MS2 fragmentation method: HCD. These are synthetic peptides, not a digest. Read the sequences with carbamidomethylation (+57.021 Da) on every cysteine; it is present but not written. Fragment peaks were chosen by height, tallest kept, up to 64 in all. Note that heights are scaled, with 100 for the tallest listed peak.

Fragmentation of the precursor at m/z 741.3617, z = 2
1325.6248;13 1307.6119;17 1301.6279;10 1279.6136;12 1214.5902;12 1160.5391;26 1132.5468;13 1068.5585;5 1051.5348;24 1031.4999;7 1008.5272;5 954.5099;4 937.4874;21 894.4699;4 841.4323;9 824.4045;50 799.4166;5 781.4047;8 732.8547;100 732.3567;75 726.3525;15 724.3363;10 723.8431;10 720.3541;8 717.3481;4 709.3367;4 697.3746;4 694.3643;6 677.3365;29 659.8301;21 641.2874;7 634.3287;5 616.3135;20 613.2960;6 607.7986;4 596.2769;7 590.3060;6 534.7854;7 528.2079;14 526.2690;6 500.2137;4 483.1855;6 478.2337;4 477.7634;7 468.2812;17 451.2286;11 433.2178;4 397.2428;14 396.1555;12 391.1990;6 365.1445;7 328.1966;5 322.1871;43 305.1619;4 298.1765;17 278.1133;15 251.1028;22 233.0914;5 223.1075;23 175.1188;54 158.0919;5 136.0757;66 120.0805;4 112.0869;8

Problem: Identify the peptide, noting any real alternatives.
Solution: YSYNLFSREFR, probability 99%

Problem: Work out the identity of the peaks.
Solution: 175.1188 y1 | 322.1871 y2 | 451.2286 y3 | 694.3643 y5 | 841.4323 y6 | 954.5099 y7 | 477.7634 y7++ | 1068.5585 y8 | 534.7854 y8++ | 616.3135 y9++ | 659.8301 y10++ | 251.1028 b2 | 528.2079 b4 | 641.2874 b5 | 1031.4999 b8 | 1160.5391 b9 | 1307.6119 b10 | 158.0919 y1-NH3 | 305.1619 y2-NH3 | 433.2178 y3-H2O | 590.3060 y4-NH3 | 677.3365 y5-NH3 | 824.4045 y6-NH3 | 937.4874 y7-NH3 | 1051.5348 y8-NH3 | 526.2690 y8-NH3++ | 1214.5902 y9-NH3 | 607.7986 y9-NH3++ | 1301.6279 y10-NH3 | 233.0914 b2-H2O | 396.1555 b3-H2O | 223.1075 a2 | 500.2137 a4 | 613.2960 a5 | 1132.5468 a9 | 1279.6136 a10 | 732.3567 prec-H2O++ | 732.8547 prec-NH3++ | 278.1133 YN internal | 365.1445 SYN internal | 391.1990 YNL internal | 112.0869 imm. R-NH3 | 120.0805 imm. F | 136.0757 imm. Y

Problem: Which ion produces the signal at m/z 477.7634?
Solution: Ion y7++ is the peak at m/z 477.7634: the last 7 residues (LFSREFR), charge 2+.